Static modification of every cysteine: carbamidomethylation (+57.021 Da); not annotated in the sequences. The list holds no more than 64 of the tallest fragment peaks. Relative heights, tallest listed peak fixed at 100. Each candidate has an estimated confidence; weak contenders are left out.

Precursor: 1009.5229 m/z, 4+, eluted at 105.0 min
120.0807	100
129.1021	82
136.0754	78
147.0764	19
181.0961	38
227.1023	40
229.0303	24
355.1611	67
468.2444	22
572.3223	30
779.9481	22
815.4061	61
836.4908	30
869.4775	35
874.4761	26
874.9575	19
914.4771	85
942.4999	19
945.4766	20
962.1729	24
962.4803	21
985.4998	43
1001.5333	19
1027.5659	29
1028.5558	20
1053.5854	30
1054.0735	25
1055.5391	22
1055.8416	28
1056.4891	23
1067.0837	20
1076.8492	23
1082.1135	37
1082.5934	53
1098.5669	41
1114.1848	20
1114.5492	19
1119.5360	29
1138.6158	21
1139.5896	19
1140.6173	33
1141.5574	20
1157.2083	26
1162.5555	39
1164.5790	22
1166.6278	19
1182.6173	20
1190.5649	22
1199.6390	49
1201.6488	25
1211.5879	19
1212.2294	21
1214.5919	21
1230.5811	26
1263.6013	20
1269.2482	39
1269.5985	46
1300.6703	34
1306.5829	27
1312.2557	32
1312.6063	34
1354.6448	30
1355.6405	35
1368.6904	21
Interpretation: KCGLLPISPEALSLGEVAYHDYHGILVDEEEKVLIQ
Estimated confidence: 0.60
Competing matches: none found
Neutral mass: 4034.062 Da
Peak identities:
y1	147.0764
y10	1201.6488
b5	572.3223
b8	869.4775
b11	1166.6278
b26(3+)	945.4766
b17-NH3(2+)	874.4761
immonium Y	136.0754

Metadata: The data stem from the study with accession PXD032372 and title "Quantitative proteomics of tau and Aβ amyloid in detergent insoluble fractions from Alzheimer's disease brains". In terms of species, the sample is from Homo sapiens. Sample details: material: frontal cortex; clinical group: Alzheimer's disease. Cleavage enzyme: Lys-N. The peptide ions were fragmented by HCD; the mass spectrometer was Orbitrap Eclipse.